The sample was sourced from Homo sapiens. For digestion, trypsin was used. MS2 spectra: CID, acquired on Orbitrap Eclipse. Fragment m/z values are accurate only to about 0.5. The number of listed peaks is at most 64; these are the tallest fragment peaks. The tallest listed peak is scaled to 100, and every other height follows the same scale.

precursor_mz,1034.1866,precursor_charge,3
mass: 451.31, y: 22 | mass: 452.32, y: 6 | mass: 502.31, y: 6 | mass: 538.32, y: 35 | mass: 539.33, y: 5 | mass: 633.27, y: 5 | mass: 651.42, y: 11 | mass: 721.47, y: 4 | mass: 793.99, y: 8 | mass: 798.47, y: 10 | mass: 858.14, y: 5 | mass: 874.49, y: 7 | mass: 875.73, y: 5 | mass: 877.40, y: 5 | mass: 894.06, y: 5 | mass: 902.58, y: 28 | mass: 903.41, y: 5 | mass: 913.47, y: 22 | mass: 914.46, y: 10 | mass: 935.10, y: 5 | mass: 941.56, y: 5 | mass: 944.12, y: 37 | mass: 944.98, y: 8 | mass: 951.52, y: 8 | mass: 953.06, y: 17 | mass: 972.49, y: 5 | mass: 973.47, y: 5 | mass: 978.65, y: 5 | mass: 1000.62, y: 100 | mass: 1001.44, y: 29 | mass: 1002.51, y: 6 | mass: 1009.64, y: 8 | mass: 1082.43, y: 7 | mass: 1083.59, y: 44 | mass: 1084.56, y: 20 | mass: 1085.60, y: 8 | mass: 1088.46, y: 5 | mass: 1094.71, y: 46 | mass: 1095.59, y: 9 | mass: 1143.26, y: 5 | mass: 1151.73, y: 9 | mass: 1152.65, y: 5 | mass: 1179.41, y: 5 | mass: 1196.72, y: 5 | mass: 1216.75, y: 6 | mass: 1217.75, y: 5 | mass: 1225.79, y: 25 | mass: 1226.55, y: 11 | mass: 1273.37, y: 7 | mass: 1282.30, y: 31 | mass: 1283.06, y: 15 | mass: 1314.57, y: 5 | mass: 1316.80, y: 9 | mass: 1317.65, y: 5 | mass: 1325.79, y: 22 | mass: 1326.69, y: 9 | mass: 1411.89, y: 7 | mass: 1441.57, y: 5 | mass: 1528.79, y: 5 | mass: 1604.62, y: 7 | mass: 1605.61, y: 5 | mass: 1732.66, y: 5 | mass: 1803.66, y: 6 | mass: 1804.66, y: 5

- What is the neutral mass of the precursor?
  3099.538 Da = 3 × (m/z − 1.00728).

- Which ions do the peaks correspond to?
  b_14-H2O++: 1000.62
b_16++: 1094.71
y_7: 1083.59
b_13-H2O++: 944.12
y_2: 538.32
b_19++: 1282.30
b_12++: 902.58
b_18++: 1225.79
b_20++: 1325.79
y_5: 913.47
y_1: 451.31
y_7 isotope: 1084.56
b_13++: 953.06
y_3: 651.42
y_5 isotope: 914.46
y_4: 798.47
b_20-H2O++ or y_20-NH3++: 1316.80
b_10-H2O++: 793.99
b_14++ or y_6-NH3: 1009.64
b_10: 1604.62
b_12: 1803.66
y_2 isotope: 539.33
b_10 isotope: 1605.61
y_8: 1196.72
b_11: 1732.66
b_4: 877.40
b_9: 1441.57
b_12 isotope: 1804.66

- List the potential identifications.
  (+304.21)-FM(+15.99)YDSFDNTYQATIGIDFLSK(+304.21), 99%

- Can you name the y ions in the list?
  y1, y2, y3, y4, y5, y7 and y8.

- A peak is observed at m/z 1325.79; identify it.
  m/z: 1325.79 | Ion: b_20++ | Description: the first 20 residues (FMYDSFDNTYQATIGIDFLS), charge 2+

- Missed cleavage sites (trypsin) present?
  There are none.

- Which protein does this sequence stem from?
  Ras-related protein Rab-6A (RAB6A, P20340), residues 33 to 53; it is shared, with other genes numbering 1.